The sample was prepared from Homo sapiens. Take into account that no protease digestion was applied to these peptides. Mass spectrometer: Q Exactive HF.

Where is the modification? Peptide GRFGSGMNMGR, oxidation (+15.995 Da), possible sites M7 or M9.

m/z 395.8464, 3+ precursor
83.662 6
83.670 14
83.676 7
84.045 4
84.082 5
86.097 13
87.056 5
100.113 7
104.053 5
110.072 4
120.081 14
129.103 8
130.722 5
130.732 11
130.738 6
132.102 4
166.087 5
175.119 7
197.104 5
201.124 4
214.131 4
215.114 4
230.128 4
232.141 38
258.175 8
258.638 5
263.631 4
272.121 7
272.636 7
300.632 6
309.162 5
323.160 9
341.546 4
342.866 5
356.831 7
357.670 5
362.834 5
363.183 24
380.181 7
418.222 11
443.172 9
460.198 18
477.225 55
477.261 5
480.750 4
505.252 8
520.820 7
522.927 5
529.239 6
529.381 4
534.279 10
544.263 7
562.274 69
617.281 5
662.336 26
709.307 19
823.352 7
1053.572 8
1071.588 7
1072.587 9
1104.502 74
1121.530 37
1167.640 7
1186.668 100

Site: M7. Peptide: GRFGSGM(+15.99)NMGR. What is seen for y3 at 363.183, y4 at 477.225 and b7 at 709.307 fits M7 and does not fit M9.

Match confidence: 99%
Peak labels: 87.06 [imm N], 104.05 [imm M], 120.08 [imm F], 175.12 [y1], 197.10 [b2-NH3], 214.13 [b2], 215.11 [y2-NH3], 232.14 [y2], 272.64 [b6-H2O^2], 363.18 [y3], 418.22 [b4], 460.20 [y4-NH3], 477.23 [y4], 477.26 [a5], 505.25 [b5], 534.28 [a6], 544.26 [b6-H2O], 562.27 [b6], 617.28 [y6-CH4SO], 709.31 [b7], 823.35 [b8]